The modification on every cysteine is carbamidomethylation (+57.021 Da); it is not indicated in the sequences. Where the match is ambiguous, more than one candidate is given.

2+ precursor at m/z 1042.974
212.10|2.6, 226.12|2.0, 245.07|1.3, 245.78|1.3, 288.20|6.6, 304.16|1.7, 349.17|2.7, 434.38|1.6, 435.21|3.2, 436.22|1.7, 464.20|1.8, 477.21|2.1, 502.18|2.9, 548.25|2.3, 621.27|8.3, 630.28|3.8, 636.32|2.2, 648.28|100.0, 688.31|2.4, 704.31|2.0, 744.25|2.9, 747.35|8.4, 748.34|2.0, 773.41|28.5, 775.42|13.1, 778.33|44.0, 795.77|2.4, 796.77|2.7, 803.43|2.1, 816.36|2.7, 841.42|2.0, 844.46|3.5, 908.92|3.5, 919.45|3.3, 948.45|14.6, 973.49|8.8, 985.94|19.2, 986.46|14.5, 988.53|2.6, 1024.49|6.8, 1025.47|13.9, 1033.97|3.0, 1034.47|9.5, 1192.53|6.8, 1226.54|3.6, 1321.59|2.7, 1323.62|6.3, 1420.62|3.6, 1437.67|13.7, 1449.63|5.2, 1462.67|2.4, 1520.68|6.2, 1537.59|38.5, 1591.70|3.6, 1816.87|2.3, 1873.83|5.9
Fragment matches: 349.17 (y3), 464.20 (y4), 648.28 (y6), 747.35 (y7), 919.45 (y9), 1034.47 (y10), 1192.53 (y12), 1449.63 (y14), 1520.68 (y15), 1591.70 (y16), 908.92 (y18^2+), 1873.83 (y19), 985.94 (y20^2+), 212.10 (b2), 636.32 (b7), 1437.67 (b15), 630.28 (y6-H2O), 477.21 (b5-NH3), 548.25 (b6-NH3), 748.34 (b8-NH3), 1321.59 (b14-NH3), 1420.62 (b15-NH3), 1033.97 (precursor-H2O^2+), 226.12 (int PQ), 502.18 (int PSDSD)
Rank 1: NPGPQAAEQGTDTAVPSDSDK, probability 99%
Modifications: none
Theoretical neutral mass: 2083.9294 Da
Source protein: Heat shock 70 kDa protein 4 (HSPA4, P34932)
Location: 812-832
Protein's organism: Homo sapiens
Order not shown by the fragments: P4-Q5, E8-Q9, G10-T11, T13-A14, P16-S17, S19-K21

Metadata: organism=Homo sapiens. Sample conditions: run type: fraction series; material: cell lysate tryptic digest; method: 2D SCX-RP UHPLC-MS/MS, long gradients; fraction: SCX 10 mM salt step. Precursor fragmentation: HCD.